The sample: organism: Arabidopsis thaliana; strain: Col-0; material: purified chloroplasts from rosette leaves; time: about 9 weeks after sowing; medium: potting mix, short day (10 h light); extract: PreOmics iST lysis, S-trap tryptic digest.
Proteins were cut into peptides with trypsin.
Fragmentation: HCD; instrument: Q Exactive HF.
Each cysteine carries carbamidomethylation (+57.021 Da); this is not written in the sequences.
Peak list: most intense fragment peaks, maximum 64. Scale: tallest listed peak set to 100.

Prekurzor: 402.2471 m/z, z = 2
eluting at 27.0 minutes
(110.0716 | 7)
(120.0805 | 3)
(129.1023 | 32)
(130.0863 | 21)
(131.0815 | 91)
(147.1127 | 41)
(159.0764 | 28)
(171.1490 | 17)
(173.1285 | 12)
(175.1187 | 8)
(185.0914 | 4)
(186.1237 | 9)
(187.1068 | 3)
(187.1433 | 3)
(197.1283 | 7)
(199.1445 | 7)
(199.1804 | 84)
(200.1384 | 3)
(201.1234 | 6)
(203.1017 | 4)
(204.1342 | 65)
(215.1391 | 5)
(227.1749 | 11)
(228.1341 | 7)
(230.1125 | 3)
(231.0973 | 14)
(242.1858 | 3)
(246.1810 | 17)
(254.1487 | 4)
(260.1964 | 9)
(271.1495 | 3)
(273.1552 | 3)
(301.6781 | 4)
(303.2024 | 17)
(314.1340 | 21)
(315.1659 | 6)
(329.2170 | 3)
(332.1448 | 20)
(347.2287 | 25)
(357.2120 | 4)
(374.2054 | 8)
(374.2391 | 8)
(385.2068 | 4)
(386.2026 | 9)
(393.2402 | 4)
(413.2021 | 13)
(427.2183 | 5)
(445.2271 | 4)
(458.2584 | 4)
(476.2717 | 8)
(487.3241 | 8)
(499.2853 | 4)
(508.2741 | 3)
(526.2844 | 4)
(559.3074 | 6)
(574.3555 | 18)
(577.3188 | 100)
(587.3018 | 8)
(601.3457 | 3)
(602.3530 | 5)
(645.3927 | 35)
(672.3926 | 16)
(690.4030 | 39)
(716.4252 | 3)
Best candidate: LLTETVK
ID confidence: 99%
Modified residues: none | Calculated monoisotopic mass: 802.4800 Da | Explained intensity: 48% | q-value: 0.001 | Measured neutral mass: 802.480 Da | Order taken from the database: none
Annotation: 129.1023 y1-H2O | 130.0863 y1-NH3 | 147.1127 y1 | 199.1804 a2 | 227.1749 b2 | 246.1810 y2 | 314.1340 int(TET-H2O) | 329.2170 y3-H2O | 332.1448 int(TET) | 347.2287 y3 | 393.2402 precursor-H2O++ | 445.2271 int(LTET) | 458.2584 y4-H2O | 476.2717 y4 | 559.3074 y5-H2O | 577.3188 y5 | 672.3926 y6-H2O | 690.4030 y6